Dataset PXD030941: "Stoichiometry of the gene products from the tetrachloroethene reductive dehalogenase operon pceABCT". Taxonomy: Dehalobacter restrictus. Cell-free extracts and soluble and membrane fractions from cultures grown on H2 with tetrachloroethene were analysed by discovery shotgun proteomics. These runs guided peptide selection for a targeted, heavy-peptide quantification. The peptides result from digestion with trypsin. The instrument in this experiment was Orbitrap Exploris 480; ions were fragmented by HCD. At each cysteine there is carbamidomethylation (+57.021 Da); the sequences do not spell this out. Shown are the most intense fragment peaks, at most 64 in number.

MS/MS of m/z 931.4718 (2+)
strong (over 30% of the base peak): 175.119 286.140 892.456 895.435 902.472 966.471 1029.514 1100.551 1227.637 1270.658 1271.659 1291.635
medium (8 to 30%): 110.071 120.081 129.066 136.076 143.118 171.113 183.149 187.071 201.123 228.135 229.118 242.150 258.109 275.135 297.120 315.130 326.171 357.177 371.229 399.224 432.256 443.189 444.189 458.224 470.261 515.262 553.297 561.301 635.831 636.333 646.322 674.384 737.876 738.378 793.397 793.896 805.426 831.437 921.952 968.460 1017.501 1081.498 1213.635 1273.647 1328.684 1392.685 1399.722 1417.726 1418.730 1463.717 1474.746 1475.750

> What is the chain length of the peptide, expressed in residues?
17 residues long.

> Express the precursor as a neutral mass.
Neutral mass: 1860.929 Da; formula: (m/z − 1.00728) × 2.

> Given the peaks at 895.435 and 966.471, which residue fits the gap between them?
Subtraction gives 71.036, which matches the residue mass of alanine (A) (71.037).

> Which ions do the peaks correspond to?
136.076 Y immonium, 175.119 y1, 201.123 a2, 229.118 b2, 242.150 internal GIA, 286.140 b3, 326.171 internal PLD, 371.229 a4, 399.224 b4, 470.261 b5, 553.297 b6-H2O, 646.322 y11^2+, 831.437 y7-CH4SO, 895.435 y7, 902.472 y8-CH4SO, 966.471 y8, 1017.501 y9-CH4SO, 1081.498 y9, 1227.637 y11-CH4SO, 1291.635 y11, 1328.684 y12-CH4SO, 1392.685 y12, 1399.722 y13-CH4SO, 1463.717 y13

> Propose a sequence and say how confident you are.
* DIGIATPLDAPELM(+15.99)AYR, probability 0.99

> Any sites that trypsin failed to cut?
None present.

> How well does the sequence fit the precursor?
Since the calculated m/z is 931.4719, the error works out to -0.1 ppm.

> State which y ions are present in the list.
y1, y7, y8, y9, y11, y12 and y13.

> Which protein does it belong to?
Nicotinate-nucleotide--dimethylbenzimidazole phosphoribosyltransferase (cobT, A0A857DIK5), residues 134 to 150.